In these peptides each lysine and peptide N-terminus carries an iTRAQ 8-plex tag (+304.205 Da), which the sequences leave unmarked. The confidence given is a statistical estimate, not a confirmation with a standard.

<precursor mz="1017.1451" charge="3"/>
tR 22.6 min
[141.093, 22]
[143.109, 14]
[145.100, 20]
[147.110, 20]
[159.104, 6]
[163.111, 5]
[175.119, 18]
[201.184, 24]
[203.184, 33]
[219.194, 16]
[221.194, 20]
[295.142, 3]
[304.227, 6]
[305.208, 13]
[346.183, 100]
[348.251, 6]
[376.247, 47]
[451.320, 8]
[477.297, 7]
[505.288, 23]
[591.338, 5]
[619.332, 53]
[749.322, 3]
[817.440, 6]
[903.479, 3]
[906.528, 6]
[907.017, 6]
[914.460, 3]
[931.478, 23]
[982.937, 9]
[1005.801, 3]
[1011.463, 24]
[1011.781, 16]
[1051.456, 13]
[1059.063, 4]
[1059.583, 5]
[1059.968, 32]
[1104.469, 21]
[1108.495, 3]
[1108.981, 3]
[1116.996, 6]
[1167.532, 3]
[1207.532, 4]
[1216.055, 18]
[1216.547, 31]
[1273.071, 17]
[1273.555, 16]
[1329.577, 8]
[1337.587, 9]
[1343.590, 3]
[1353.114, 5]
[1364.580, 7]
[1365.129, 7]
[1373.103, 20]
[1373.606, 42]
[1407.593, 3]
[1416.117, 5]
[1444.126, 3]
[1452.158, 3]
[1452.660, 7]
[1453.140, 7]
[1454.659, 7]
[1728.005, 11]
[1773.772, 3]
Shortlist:
- AENPTNPGPGGSGYWRPGNSGSGSDGNR (probable, 90%)
Theoretical neutral mass: 3048.3977 Da
Precursor mass error: +5.2 ppm
Explained intensity: 54%
Residues whose order the peaks leave open: P9-R16, P17-S20, G21-D25, G26-N27
Labelled peaks: 175.119 is y1, 346.183 is y3, 348.251 is a1, 376.247 is b1, 477.297 is a2, 505.288 is b2, 591.338 is a3, 619.332 is b3, 749.322 is y8, 817.440 is b5, 903.479 is a6, 914.460 is b6-NH3, 931.478 is b6, 982.937 is y20++, 1011.463 is y21++, 1051.456 is y22-NH3++, 1059.968 is y22++, 1104.469 is y12, 1108.495 is y23-NH3++, 1116.996 is y23++, 1167.532 is y24++, 1207.532 is y25-NH3++, 1216.055 is y25++, 1216.547 is y25++ iso1, 1273.071 is y26++, 1337.587 is y27++, 1343.590 is b25-H2O++

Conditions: Experimental condition: organism: Mus musculus; strain: C57BL/6; material: circulating small extracellular vesicles from blood; extract: ultracentrifugation-purified small extracellular vesicles, tryptic peptides; diet: control diet and high fat diet samples mixed (iTRAQ). The protein sample was treated with trypsin for digestion. The experiment used Q Exactive as its mass spectrometer.